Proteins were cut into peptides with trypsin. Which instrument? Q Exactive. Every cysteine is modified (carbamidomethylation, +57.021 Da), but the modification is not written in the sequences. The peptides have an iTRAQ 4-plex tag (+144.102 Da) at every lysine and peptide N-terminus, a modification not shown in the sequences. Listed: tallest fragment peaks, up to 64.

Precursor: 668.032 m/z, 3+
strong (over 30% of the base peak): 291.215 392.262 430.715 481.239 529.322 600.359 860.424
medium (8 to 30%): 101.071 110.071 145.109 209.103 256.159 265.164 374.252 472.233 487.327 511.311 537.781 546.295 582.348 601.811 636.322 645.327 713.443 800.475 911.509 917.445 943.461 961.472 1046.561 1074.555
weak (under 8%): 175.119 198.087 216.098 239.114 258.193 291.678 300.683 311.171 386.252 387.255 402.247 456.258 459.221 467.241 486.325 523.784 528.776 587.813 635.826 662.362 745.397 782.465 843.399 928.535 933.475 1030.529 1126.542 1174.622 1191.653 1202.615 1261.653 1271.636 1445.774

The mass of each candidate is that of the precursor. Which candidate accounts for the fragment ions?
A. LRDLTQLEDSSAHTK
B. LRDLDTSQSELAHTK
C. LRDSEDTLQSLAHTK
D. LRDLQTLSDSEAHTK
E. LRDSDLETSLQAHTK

LRDSEDTLQSLAHTK, labeled C.

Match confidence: 0.99
Fragment ions: imm Q (101.071); imm H (110.071); whole tag (145.109); int(QS-18) (198.087); int(AH) (209.103); int(QS) (216.098); int(HT) (239.114); b3-18(2+) (256.159); b1 (258.193); b3(2+) (265.164); y1 (291.215); y4-18(2+) (291.678); y4(2+) (300.683); y2-18 (374.252); y2 (392.262); b6(2+) (430.715); y7-17(2+) (456.258); b7-18(2+) (472.233); b7(2+) (481.239); b3-18 (511.311); b8-18(2+) (528.776); b3 (529.322); b8(2+) (537.781); y4-18 (582.348); y4 (600.359); b9(2+) (601.811); b10-18(2+) (636.322); b10(2+) (645.327); prec-17(3+) (662.362); y5 (713.443); b5 (745.397); y6-18 (782.465); y6 (800.475); b6-17 (843.399); b6 (860.424); y7-17 (911.509); y7 (928.535); a7 (933.475); b7-18 (943.461); b7 (961.472); a8 (1046.561); b8 (1074.555); a9 (1174.622); b9 (1202.615); b10-18 (1271.636)